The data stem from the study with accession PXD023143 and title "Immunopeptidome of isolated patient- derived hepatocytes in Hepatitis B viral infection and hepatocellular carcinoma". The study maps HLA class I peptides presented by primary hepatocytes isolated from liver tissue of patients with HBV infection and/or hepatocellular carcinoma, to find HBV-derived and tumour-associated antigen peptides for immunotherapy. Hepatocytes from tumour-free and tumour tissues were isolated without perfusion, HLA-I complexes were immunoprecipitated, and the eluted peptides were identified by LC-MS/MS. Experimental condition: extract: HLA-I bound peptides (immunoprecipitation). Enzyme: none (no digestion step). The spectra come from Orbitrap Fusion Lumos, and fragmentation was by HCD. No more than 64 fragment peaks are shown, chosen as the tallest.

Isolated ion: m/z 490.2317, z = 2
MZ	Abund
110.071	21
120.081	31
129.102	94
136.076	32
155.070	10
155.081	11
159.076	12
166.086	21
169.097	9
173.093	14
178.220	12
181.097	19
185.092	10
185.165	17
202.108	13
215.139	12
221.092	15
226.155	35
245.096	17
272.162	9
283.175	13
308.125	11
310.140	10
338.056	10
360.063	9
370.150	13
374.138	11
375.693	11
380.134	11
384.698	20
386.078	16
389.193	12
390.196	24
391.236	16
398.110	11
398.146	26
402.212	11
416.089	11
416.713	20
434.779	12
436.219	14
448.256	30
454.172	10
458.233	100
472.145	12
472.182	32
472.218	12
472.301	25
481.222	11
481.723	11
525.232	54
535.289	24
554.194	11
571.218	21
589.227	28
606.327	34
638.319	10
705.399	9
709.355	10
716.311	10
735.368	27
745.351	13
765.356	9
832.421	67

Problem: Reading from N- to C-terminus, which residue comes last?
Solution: Phenylalanine [F].

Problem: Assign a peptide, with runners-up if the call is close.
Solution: M(+15.99)PEASGPKF (99%)

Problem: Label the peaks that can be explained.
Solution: 120.081 F immonium | 166.086 y1 | 181.097 b2-64 | 245.096 b2 | 283.175 int(GPK) | 310.140 b3-64 | 374.138 b3 | 391.236 y3 | 416.713 y8^2+ | 448.256 y4 | 458.233 p-64^2+ | 481.222 p-18^2+ | 481.723 p-17^2+ | 525.232 b6-64 | 535.289 y5 | 571.218 b6-18 | 589.227 b6 | 606.327 y6 | 735.368 y7 | 832.421 y8